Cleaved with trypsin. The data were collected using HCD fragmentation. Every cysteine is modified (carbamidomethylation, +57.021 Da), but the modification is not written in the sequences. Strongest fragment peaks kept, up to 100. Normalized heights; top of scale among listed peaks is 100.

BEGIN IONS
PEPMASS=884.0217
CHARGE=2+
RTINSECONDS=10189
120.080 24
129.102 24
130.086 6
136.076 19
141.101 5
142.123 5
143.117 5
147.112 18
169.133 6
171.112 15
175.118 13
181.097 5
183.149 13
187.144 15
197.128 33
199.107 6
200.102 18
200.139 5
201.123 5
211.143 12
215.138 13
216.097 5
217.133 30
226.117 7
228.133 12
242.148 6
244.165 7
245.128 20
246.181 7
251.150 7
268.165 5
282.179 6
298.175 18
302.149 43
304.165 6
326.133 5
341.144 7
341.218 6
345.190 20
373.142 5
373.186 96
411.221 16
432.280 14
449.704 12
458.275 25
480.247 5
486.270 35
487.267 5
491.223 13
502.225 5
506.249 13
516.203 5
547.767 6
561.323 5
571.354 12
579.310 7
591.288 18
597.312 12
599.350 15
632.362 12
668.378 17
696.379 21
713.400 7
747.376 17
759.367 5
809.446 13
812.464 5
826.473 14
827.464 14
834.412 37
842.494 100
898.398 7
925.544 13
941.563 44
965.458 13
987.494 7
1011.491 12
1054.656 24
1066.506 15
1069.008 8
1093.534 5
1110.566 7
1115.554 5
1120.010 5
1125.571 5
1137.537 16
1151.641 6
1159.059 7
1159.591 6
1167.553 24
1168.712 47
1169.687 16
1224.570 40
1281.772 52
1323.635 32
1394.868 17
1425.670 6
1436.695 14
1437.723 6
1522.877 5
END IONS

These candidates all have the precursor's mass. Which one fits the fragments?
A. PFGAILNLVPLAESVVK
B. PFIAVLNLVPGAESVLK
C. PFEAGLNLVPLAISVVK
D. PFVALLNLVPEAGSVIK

Answer: A (PFGAILNLVPLAESVVK). Matching b and y ions: 18 for A, 2 for B, 6 for C and 2 for D.

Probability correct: 99%
Peak identities:
- y1, 147.112
- y2, 246.181
- y4, 432.280
- y5, 561.323
- y6, 632.362
- y8, 842.494
- y9, 941.563
- y10, 1054.656
- y12, 1281.772
- y13, 1394.868
- b2, 245.128
- b3, 302.149
- b4, 373.186
- b5, 486.270
- b6, 599.350
- b7, 713.400
- b8, 826.473
- b9, 925.544
- y1-H2O, 129.102
- y1-NH3, 130.086
- b7-NH3, 696.379
- b8-NH3, 809.446
- a2, 217.133
- a4, 345.190
- a5, 458.275
- int(VP-CO), 169.133
- int(PL-CO), 183.149
- int(VP), 197.128
- int(LN-CO), 200.139
- int(PL), 211.143
- int(LN), 228.133
- int(GAI), 242.148
- int(PLA), 282.179
- int(ILN), 341.218
- int(PLAE), 411.221
- immonium F, 120.080